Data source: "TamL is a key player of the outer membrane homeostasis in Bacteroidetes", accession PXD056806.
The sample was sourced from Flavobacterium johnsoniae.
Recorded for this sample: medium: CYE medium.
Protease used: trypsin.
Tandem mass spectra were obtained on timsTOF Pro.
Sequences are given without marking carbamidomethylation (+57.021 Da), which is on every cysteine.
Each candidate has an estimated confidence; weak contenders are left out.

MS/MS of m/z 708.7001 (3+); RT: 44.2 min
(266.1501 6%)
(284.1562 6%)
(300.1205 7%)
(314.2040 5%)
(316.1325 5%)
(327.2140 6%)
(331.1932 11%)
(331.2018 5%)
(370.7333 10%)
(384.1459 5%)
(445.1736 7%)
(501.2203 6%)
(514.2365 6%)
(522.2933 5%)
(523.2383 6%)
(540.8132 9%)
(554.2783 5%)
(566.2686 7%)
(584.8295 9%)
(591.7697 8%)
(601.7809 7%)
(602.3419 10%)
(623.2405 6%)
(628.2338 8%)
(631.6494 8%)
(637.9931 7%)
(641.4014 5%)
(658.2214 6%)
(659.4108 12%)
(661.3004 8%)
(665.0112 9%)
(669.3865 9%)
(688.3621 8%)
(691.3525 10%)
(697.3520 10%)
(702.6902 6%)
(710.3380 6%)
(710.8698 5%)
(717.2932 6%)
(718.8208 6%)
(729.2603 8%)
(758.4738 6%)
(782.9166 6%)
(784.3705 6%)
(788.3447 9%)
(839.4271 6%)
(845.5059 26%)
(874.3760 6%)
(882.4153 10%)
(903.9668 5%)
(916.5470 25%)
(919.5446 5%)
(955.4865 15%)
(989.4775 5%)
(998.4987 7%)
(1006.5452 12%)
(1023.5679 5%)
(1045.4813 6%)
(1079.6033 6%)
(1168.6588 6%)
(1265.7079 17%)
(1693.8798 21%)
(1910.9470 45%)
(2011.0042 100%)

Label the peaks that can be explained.
331.2018 = y3 +SPK; 659.4108 = y6 +SIK; 758.4738 = y7 +V; 845.5059 = y8 +S; 916.5470 = y9 +A; 1079.6033 = y10 +Y; 1265.7079 = y12 +VS; 1693.8798 = y16; 955.4865 = y18++ +SE; 2011.0042 = y19 +T; 788.3447 = b7; 1045.4813 = b10 +AVS; 989.4775 = b19++; 641.4014 = y6-H2O; 370.7333 = y7-H2O++; 284.1562 = b3-H2O; 702.6902 = p-H2O+++

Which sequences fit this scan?
ITSENNEAVSYASVSIKSPK
Match confidence: 0.99
Alternatives: none

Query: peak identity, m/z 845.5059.
Assignment for m/z 845.5059: y8, i.e. the last 8 residues (SVSIKSPK), charge 1+.

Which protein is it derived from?
Iron complex outermembrane recepter protein (SAMN05444388_11214, A0A1M5TRN1), residues 27 to 46.

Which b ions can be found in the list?
b7, b10 and b19.